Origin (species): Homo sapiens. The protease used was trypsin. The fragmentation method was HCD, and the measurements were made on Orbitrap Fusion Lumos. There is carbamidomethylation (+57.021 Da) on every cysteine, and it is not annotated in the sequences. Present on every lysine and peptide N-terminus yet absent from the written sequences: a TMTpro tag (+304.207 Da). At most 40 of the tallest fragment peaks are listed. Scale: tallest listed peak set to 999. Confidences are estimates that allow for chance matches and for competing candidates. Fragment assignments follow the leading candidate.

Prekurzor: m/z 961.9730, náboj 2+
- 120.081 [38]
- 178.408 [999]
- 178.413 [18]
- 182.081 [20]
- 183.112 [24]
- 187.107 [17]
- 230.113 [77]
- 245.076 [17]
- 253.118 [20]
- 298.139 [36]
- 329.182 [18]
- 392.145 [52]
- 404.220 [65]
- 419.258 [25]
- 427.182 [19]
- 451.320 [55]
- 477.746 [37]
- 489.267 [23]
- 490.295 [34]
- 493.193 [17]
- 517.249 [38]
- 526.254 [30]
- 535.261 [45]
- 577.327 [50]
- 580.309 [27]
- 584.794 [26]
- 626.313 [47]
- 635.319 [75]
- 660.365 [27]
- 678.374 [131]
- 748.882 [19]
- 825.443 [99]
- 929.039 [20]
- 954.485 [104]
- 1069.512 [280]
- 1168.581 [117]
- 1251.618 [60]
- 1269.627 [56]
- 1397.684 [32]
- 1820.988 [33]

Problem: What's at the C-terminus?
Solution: It is tyrosine (Y).

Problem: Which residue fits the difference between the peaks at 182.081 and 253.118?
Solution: Subtraction gives 71.037, which matches the residue mass of alanine (A) (71.037).

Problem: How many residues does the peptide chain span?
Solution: Its length is 15 residues.

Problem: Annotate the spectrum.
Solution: [(182.081, "y(1)"), (253.118, "y(2)"), (427.182, "y(4)"), (526.254, "y(5)"), (419.258, "b(1)"), (490.295, "b(2)"), (577.327, "b(3)"), (678.374, "b(4)"), (825.443, "b(5)"), (954.485, "b(6)"), (1069.512, "b(7)"), (1168.581, "b(8)"), (1269.627, "b(9)"), (1397.684, "b(10)"), (660.365, "b(4)-H2O"), (1251.618, "b(9)-H2O"), (329.182, "internal VTQ"), (392.145, "internal FED"), (493.193, "internal TFED"), (120.081, "imm(F)")]

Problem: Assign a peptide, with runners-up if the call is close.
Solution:
* NASTFEDVTQVSSAY (near certain, 99%)

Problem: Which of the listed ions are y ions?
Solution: y1, y2, y4 and y5.

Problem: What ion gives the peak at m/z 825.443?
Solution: mz=825.443; ion=b(5); description=the first 5 residues (NASTF), charge 1+